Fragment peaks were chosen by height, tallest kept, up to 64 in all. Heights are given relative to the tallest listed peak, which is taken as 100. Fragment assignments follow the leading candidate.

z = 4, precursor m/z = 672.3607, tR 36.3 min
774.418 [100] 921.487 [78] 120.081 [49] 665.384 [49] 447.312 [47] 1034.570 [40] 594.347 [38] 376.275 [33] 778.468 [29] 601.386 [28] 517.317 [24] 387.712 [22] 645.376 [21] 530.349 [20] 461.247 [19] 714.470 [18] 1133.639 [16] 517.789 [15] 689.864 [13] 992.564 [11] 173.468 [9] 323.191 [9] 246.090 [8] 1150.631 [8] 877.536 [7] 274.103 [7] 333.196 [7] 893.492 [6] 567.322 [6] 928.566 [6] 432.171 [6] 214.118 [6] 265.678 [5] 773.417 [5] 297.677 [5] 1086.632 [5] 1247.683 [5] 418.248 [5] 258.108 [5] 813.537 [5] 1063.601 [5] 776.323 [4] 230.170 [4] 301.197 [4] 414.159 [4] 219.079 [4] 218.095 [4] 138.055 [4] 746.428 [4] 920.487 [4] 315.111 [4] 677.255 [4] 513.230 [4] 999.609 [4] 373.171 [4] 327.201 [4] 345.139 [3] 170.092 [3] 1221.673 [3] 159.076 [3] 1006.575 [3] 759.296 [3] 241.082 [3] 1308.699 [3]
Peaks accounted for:
- y1 +K[TMT6plex], 376.275
- y2 +A, 447.312
- y3 +M[Oxidation], 594.347
- y3++, 297.677
- y4 +A, 665.384
- y4++, 333.196
- y5 +L, 778.468
- y6 +V, 877.536
- y7 +D, 992.564
- y8 +A, 1063.601
- y9 +S, 1150.631
- y10 +A, 1221.673
- y11 +S, 1308.699
- b2 +[TMT6plex]-ST, 418.248
- b3 +V, 517.317
- b4 +Q, 645.376
- b5 +E, 774.418
- b6 +F, 921.487
- b7 +L, 1034.570
- b8 +V, 1133.639
- b9 +N, 1247.683
- y3-CH4SO, 530.349
- y3-CH4SO++, 265.678
- y4-CH4SO, 601.386
- y4-CH4SO++, 301.197
- y5-CH4SO, 714.470
- y6-CH4SO, 813.537
- y7-CH4SO, 928.566
- y8-CH4SO, 999.609
- y9-CH4SO, 1086.632
- a5, 746.428
- a6, 893.492
- a7, 1006.575
- internal SA, 159.076
- internal VN, 214.118
- internal NM-CO, 218.095
- internal MS, 219.079
- internal NM, 246.090
- internal QE, 258.108
- internal SAD, 274.103
- internal LVN, 327.201
- internal ASAD, 345.139
- internal SADV, 373.171
- immonium F, 120.081
- cleaved tag, 230.170
Possible identities:
#1 [TMT6plex]-STVQEFLVNMSASADVLAM[Oxidation]AK[TMT6plex] | very strong, 99%
Modified residues: a TMT 6/10/11-plex tag on the N-terminus, oxidation on M19 and a TMT 6/10/11-plex tag on K21; Formula: C111[13C]8H198N26[15N]2O37S2; Calculated mass: 2685.4123 Da; Bonds covered: 19 of 20; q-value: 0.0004; Precursor neutral mass: 2685.414 Da; Residues the ladder does not order: S1-T2

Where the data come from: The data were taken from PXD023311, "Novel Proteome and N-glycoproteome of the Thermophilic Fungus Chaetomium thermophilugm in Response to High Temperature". The sample originates from Thermochaetoides thermophila. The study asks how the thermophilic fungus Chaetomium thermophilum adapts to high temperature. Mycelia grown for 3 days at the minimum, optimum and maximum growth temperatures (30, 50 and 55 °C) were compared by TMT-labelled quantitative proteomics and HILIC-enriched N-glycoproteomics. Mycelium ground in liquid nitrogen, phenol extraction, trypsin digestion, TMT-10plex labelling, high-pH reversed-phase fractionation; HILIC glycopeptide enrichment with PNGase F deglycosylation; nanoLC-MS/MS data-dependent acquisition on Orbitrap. Sample conditions: strain: CGMCC 3.17990; material: mycelium; medium: CCM medium; time: 3 days growth; temperature: 30, 50 and 55 °C mixed in one TMT set; fraction: 2. The protein sample was treated with trypsin for digestion. The instrument was Q Exactive Plus, and the fragmentation method was HCD.